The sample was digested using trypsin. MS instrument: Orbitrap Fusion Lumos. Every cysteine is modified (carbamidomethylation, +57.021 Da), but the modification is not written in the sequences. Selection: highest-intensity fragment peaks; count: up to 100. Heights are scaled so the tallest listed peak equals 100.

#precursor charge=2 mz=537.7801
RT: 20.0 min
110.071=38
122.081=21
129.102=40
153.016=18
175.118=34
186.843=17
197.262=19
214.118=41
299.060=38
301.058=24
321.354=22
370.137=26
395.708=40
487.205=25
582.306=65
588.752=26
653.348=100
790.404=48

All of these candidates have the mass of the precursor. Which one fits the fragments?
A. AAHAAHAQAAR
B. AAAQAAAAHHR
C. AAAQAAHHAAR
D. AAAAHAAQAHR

Pick D, AAAAHAAQAHR. How many b and y ions match? 2 for A, 2 for B, 2 for C and 6 for D.

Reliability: firm
Fragment assignments: 175.118 is y1 +R, 582.306 is y5, 653.348 is y6 +A, 790.404 is y7 +H, 395.708 is y7++, 214.118 is b3 +AAA, 110.071 is immonium H